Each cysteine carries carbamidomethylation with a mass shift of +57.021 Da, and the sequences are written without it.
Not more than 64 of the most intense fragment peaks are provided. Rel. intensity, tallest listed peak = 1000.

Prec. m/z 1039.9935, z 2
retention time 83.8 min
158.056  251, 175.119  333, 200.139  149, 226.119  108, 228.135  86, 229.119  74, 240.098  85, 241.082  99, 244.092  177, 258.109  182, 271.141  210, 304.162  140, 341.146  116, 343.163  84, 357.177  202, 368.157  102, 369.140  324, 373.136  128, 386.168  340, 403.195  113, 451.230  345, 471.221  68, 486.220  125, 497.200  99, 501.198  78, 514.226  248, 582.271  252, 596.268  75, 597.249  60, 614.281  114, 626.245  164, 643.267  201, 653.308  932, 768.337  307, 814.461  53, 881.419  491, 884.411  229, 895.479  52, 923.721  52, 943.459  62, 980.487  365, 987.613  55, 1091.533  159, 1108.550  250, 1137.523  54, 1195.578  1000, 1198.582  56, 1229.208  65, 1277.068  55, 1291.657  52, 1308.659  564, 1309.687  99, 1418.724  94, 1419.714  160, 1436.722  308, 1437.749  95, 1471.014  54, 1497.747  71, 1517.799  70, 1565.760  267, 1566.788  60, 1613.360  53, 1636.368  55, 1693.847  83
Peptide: (+43.01)-NLDQEQLSQVLDAMFER
ID confidence: 99%
Monoisotopic mass: 2077.9739 Da | Matched intensity: 80% | From protein: cAMP-dependent protein kinase type II-alpha regulatory subunit (PRKAR2A, P13861) | Neutral mass: 2077.972 Da
Fragment matches: 158.056 is b1, 175.119 is y1, 200.139 is internal QV-28, 228.135 is internal QV, 229.119 is internal LD, 240.098 is internal QE-18, 244.092 is internal DQ, 258.109 is internal QE, 271.141 is b2, 304.162 is y2, 357.177 is internal LDQ, 368.157 is b3-18, 369.140 is b3-17, 373.136 is internal DQE, 386.168 is b3, 451.230 is y3, 486.220 is internal LDQE, 497.200 is b4-17, 501.198 is internal DQEQ, 514.226 is b4, 582.271 is y4, 626.245 is b5-17, 643.267 is b5, 653.308 is y5, 768.337 is y6, 881.419 is y7, 884.411 is b7, 980.487 is y8, 1108.550 is y9, 1195.578 is y10, 1198.582 is b10, 1308.659 is y11, 1418.724 is y12-18, 1436.722 is y12, 1565.760 is y13

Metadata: The biological material was derived from Homo sapiens. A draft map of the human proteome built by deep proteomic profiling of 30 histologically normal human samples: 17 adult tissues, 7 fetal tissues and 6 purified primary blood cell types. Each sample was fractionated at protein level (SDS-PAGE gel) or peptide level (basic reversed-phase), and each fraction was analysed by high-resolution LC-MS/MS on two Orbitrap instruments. The sample: clinical group: histologically normal; time: adult; material: monocytes; extract: basic reversed-phase peptide fractionation; method: basic reversed-phase fractionation, LTQ Orbitrap Elite; fraction: 24. Digestion was done with trypsin. Fragmentation by HCD.